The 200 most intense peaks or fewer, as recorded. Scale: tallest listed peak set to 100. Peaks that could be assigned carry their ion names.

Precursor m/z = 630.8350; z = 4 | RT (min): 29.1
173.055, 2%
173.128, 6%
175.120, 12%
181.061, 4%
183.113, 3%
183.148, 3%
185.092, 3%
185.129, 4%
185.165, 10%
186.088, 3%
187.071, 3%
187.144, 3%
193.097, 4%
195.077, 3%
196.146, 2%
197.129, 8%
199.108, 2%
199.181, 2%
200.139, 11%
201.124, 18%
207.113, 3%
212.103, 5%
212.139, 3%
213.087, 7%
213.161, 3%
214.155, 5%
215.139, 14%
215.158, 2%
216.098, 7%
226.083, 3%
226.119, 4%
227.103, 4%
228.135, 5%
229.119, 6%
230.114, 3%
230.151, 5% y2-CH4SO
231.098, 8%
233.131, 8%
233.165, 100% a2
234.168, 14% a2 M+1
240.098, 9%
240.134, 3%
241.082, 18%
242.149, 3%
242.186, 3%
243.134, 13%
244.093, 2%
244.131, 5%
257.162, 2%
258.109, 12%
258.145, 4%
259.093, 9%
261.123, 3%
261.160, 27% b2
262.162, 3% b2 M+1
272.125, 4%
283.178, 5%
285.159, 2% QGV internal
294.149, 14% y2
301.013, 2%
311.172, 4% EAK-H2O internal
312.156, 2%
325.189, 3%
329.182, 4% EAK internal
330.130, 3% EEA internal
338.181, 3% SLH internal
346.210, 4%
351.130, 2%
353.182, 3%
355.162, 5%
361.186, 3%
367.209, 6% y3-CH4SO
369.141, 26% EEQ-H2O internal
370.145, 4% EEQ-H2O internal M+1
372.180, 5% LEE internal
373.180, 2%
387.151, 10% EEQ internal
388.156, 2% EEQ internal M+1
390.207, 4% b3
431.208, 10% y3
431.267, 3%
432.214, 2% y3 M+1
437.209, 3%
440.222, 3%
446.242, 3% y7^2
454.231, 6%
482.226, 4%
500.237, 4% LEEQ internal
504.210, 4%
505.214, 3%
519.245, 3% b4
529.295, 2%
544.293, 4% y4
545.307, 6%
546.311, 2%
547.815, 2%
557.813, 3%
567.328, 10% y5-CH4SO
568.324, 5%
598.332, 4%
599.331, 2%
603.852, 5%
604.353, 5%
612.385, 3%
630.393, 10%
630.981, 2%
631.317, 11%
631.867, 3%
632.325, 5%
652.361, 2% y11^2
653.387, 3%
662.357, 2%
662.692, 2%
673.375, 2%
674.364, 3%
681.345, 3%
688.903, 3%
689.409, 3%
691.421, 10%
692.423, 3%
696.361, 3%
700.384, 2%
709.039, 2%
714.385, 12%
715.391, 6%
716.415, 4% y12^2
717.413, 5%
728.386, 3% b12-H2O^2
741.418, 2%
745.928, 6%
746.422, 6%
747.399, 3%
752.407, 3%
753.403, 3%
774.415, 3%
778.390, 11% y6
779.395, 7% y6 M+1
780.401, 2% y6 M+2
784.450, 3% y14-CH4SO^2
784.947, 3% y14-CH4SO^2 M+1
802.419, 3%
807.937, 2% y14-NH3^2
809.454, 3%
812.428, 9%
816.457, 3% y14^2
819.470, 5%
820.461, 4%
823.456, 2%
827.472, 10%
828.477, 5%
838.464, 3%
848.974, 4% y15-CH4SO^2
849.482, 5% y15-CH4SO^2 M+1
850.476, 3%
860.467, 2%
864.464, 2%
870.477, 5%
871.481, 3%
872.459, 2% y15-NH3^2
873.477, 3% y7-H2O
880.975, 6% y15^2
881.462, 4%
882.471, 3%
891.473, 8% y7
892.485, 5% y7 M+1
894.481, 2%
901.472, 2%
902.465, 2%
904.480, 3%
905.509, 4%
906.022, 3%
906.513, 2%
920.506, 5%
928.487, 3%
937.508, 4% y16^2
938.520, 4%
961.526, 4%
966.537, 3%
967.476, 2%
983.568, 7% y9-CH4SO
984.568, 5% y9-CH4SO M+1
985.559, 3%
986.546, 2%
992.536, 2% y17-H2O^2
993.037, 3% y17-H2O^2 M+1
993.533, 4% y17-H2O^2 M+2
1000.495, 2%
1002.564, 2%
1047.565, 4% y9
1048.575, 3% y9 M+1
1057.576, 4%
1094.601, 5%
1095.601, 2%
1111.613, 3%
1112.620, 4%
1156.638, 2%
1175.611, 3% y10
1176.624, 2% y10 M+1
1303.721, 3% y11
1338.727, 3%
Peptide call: FLEEQIEEAKKQGVLFSLHM[+15.9949]K, 0.99
Precursor error: +0.6 ppm; Intensity explained: 37%; Bonds covered: 15 of 20; Taxon: Nitrospira moscoviensis; Stretches of unproven order: F1-L2, E8-A9, G13-V14, F16-S17, M20-K21

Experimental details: The sample originates from Nitrospira moscoviensis. Recorded for this sample: strain: M-1; genome: NZ_CP011801.1; material: cells; medium: NOB mineral salts medium with nitrite; setting: membrane bioreactor, steady state; extract: membrane protein fraction (DDM solubilised). Proteins were digested with trypsin. Instrument used: Q Exactive.